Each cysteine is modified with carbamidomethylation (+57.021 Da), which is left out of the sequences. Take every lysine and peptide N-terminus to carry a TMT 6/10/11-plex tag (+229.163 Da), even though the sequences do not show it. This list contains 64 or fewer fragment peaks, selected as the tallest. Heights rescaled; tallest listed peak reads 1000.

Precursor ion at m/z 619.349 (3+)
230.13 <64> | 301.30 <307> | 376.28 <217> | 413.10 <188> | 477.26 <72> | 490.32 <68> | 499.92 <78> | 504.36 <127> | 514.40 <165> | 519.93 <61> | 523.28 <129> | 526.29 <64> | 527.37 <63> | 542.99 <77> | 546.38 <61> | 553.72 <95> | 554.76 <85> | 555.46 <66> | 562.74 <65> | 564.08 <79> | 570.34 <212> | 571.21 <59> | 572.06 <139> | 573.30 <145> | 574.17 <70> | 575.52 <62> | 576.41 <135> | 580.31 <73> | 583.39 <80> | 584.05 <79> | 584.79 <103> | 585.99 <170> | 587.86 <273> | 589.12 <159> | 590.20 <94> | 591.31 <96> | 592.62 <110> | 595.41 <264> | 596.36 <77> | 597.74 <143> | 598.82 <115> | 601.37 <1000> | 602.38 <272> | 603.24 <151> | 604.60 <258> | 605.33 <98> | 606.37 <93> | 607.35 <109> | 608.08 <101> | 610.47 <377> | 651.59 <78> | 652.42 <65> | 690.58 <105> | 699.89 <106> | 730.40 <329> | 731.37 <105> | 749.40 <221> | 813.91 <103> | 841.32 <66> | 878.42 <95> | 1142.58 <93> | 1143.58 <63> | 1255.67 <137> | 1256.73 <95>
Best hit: QLVCPAEDLPQK
Conf.: 0.99
PTMs: only the fixed ones | Formula: C76[13C]8H140N18[15N]2O24S | Theoretical neutral mass: 1855.0279 Da | Matched intensity: 40% | Taxon: Mus musculus | Order not shown by the fragments: Q1-V3, P5-E7
Peak identities:
230.13 <64> [?] | 301.30 <307> [y3++] | 376.28 <217> [y1] | 413.10 <188> [?] | 477.26 <72> [?] | 490.32 <68> [?] | 499.92 <78> [?] | 504.36 <127> [y2] | 514.40 <165> [b7++] | 519.93 <61> [?] | 523.28 <129> [?] | 526.29 <64> [?] | 527.37 <63> [?] | 542.99 <77> [?] | 546.38 <61> [?] | 553.72 <95> [?] | 554.76 <85> [?] | 555.46 <66> [?] | 562.74 <65> [b8-H2O++] | 564.08 <79> [y8++] | 570.34 <212> [b3] | 571.21 <59> [b3 13C] | 572.06 <139> [b8++] | 573.30 <145> [?] | 574.17 <70> [?] | 575.52 <62> [?] | 576.41 <135> [?] | 580.31 <73> [?] | 583.39 <80> [y3-H2O] | 584.05 <79> [?] | 584.79 <103> [?] | 585.99 <170> [?] | 587.86 <273> [?] | 589.12 <159> [?] | 590.20 <94> [?] | 591.31 <96> [?] | 592.62 <110> [?] | 595.41 <264> [?] | 596.36 <77> [?] | 597.74 <143> [?] | 598.82 <115> [?] | 601.37 <1000> [y3] | 602.38 <272> [y3 13C] | 603.24 <151> [?] | 604.60 <258> [?] | 605.33 <98> [?] | 606.37 <93> [?] | 607.35 <109> [?] | 608.08 <101> [?] | 610.47 <377> [?] | 651.59 <78> [?] | 652.42 <65> [?] | 690.58 <105> [?] | 699.89 <106> [?] | 730.40 <329> [b4] | 731.37 <105> [b4 13C] | 749.40 <221> [?] | 813.91 <103> [?] | 841.32 <66> [?] | 878.42 <95> [?] | 1142.58 <93> [b8] | 1143.58 <63> [b8 13C] | 1255.67 <137> [b9] | 1256.73 <95> [b9 13C]

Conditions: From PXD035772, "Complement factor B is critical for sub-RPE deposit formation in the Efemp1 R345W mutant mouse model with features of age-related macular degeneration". The origin of the sample is Mus musculus. Protease: trypsin. Setup: Orbitrap Fusion Lumos, CID. The fragment scans are low resolution (about ±0.5 m/z).